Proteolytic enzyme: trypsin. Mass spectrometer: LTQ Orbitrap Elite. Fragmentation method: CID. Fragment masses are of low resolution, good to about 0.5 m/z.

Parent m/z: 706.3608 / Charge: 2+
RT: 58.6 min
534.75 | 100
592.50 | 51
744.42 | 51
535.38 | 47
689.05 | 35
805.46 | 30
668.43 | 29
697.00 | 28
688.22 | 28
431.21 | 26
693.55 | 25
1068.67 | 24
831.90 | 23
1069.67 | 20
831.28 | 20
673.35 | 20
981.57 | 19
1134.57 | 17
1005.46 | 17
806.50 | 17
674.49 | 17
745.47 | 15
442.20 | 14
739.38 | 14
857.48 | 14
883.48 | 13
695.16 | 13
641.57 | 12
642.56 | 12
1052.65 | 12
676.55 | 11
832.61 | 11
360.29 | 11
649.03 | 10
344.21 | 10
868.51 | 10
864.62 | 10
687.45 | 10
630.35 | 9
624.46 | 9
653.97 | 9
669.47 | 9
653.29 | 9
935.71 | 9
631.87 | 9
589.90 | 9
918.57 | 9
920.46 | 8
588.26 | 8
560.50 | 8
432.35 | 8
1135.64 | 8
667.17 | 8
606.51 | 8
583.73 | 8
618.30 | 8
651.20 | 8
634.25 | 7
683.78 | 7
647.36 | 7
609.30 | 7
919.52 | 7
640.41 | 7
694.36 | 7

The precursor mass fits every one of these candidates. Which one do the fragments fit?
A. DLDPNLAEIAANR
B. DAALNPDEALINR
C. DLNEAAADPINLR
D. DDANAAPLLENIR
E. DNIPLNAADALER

DLDPNLAEIAANR, option A.

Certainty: 99%
Explained peaks:
344.21	b3
360.29	y3
431.21	y4
432.35	y4 isotope
534.75	y10(2+)
592.50	y11(2+)
649.03	y12(2+)
651.20	b6-17
668.43	b6
669.47	b6 isotope
673.35	y6
739.38	b7
744.42	y7
745.47	y7 isotope
857.48	y8
868.51	b8
981.57	b9
1052.65	b10
1068.67	y10
1069.67	y10 isotope